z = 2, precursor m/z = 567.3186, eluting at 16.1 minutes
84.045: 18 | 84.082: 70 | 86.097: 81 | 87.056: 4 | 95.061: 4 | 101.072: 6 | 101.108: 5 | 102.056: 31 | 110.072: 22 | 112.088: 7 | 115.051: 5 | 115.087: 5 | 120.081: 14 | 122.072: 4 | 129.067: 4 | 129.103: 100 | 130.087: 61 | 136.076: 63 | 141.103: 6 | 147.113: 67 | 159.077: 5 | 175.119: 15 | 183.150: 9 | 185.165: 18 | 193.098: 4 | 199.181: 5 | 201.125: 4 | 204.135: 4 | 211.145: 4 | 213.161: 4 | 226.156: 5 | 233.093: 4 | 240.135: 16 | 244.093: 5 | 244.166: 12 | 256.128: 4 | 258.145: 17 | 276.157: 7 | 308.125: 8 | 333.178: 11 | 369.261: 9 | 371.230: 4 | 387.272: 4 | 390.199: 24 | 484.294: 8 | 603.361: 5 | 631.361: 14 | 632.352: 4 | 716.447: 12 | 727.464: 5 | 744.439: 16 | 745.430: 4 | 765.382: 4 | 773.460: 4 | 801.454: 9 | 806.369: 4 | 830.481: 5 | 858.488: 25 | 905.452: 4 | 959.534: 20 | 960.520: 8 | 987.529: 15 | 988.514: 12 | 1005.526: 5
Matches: {"VLRDFIGGEK": "99%"}
Calculated mass: 1132.6241 Da
Mass error: -1.2 ppm
Explained intensity: 72%
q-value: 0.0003
Protein match: Multifunctional fusion protein (rplJL, A0A0K2G9H7)
Residues: 93-102
Organism: Nitrospira moscoviensis
Order not fixed by the main ion series: V1-L2
Peak annotations:
  147.113 y1
  276.157 y2
  333.178 y3
  390.199 y4
  765.382 y7
  213.161 b2
  369.261 b3
  484.294 b4
  631.361 b5
  744.439 b6
  801.454 b7
  858.488 b8
  987.529 b9
  129.103 y1-H2O
  130.087 y1-NH3
  258.145 y2-H2O
  632.352 y6-H2O
  185.165 a2
  603.361 a5
  716.447 a6
  959.534 a9
  87.056 internal GG-CO
  115.051 internal GG
  244.093 internal GGE
  84.045 Imm-E-H2O
  84.082 Imm-K-NH3
  86.097 Imm-L/I
  101.108 Imm-K
  102.056 Imm-E
  112.088 Imm-R-NH3
  120.081 Imm-F

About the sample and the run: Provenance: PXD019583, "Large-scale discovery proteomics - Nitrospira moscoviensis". The sample derives from Nitrospira moscoviensis. Conditions of this sample: strain: M-1; genome: NZ_CP011801.1; material: cells; medium: NOB mineral salts medium with nitrite; setting: membrane bioreactor, steady state; extract: membrane protein fraction (DDM solubilised). The protease here was trypsin. These spectra were measured on Q Exactive.